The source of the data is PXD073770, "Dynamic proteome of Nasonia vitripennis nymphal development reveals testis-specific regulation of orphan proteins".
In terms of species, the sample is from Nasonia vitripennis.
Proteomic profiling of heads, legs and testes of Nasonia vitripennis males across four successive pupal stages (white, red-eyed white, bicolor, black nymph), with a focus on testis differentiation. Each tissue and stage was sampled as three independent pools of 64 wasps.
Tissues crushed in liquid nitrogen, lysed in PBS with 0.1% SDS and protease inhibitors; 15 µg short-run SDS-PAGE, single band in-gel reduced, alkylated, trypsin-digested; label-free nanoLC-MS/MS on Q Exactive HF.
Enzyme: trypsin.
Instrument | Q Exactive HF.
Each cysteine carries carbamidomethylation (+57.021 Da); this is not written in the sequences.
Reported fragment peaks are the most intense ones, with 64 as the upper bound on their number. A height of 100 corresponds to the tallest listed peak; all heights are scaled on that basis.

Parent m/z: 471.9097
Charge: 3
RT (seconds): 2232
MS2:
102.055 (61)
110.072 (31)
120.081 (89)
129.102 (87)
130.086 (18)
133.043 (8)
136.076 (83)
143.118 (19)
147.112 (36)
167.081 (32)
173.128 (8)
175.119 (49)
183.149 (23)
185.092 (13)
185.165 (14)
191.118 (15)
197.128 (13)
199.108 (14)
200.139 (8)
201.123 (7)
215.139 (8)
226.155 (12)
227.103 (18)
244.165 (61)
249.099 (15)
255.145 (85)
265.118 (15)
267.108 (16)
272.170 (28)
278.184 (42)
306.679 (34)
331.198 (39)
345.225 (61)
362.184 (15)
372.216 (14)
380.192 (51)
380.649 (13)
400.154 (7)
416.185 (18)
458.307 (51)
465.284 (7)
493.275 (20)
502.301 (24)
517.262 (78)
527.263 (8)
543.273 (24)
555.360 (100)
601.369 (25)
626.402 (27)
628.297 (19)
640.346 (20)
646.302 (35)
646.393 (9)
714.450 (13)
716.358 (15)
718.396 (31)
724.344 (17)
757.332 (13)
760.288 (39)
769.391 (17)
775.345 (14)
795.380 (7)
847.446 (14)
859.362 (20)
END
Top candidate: YEQHSDVPLGIR 90%
Mods: none; Chemical formula: C62H96N18O20; Monoisotopic mass: 1412.7048 Da; Error: +1.7 ppm; Cleavages seen: 5 of 11; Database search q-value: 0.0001
Peak labels: immonium E at 102.055, immonium H at 110.072, immonium Y at 136.076, y1 at 175.119, a2 at 265.118, y5++ at 278.184, y3 at 345.225, b6++ at 380.649, y4 at 458.307, y5 at 555.360, b6 at 760.288, b7 at 859.362
Probable second peptide in the scan: LEHLFEEGESPK/3 at m/z 472.23, with y1 at 147.112, y2 at 244.165, y3 at 331.198, b3 at 380.192, b4 at 493.275, y5 at 517.262, b5 at 640.346, y6 at 646.302, b6 at 769.391, y7 at 775.345